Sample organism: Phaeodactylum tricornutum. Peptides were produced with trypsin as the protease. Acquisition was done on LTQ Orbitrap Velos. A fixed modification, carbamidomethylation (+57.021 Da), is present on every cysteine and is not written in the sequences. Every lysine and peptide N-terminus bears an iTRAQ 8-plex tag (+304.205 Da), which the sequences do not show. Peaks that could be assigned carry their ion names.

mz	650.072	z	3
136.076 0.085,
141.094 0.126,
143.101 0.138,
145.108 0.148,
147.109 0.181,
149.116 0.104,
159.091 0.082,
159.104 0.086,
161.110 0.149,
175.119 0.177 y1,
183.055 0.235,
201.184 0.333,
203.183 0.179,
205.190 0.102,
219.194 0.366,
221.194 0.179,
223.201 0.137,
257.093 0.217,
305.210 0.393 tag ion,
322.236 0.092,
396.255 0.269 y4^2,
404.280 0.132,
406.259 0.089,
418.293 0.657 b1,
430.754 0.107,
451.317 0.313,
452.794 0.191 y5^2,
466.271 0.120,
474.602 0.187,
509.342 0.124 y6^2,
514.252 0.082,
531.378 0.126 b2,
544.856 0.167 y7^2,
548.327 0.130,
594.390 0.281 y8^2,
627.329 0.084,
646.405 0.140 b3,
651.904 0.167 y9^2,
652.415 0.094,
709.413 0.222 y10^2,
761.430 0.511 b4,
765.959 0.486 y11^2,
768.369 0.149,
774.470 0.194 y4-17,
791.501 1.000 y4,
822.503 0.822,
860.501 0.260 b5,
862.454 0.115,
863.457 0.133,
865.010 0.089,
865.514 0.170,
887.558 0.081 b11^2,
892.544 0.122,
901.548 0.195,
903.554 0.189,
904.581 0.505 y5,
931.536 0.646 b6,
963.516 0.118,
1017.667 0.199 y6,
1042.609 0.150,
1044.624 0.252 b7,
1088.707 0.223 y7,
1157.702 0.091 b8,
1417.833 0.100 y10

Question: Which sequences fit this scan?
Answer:
#1 IIDDVAILPSKR | 0.99

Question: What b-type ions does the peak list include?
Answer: b1, b2, b3, b4, b5, b6, b7, b8 and b11.

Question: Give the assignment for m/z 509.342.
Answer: That peak, m/z 509.342, is y6^2: the last 6 residues (ILPSKR), charge 2+.